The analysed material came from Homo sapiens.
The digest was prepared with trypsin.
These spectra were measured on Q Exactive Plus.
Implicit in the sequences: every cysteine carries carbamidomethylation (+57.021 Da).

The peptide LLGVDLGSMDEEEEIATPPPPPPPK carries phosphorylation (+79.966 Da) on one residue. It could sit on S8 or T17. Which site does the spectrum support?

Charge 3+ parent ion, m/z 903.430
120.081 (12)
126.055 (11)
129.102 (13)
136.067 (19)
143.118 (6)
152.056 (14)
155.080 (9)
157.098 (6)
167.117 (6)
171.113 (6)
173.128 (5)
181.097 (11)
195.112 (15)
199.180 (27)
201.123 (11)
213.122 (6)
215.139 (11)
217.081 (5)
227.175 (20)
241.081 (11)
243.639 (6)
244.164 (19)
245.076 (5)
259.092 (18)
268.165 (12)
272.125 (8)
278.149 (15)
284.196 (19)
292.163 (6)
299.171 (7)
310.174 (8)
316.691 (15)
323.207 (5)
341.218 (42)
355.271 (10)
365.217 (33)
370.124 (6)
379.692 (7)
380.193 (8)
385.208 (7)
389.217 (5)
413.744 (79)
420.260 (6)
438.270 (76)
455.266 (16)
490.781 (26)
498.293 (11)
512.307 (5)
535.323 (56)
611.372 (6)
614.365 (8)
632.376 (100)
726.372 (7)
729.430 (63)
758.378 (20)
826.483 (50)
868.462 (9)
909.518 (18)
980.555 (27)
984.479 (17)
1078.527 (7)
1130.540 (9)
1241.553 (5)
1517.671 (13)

The modification lies on T17, hence LLGVDLGSMDEEEEIAT[Phospho]PPPPPPPK. For y10 at 1078.527, b11 at 1130.540 and b14 at 1517.671, T17 gives a match and placement on S8 gives none.

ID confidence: very strong, 99%
Fragment ions:
y6	632.38
y8^2+	413.74
y4	438.27
y7	729.43
y5	535.32
y8	826.48
y3	341.22
y7^2+	365.22
y10-H3PO4	980.56
a2	199.18
y10-H3PO4^2+	490.78
b2	227.18
y2	244.16
b3	284.20
internal EE	259.09
y9-H3PO4	909.52
y9-H3PO4^2+	455.27
y6^2+	316.69
internal PP	195.11
y1-H2O	129.10
b14	1517.67
y5^2+	268.17
b5	498.29
internal EE-H2O	241.08
b9-H2O	868.46
b11	1130.54
internal GVD	272.13
y10	1078.53
internal LGVD	385.21
y3^2+	171.11
internal PPP	292.16
b6	611.37
internal GV	157.10
internal PP-CO	167.12
y4-H2O	420.26
internal PPPP	389.22
y3-H2O	323.21
internal DE	245.08
y23^2+	1241.55
internal DE-CO	217.08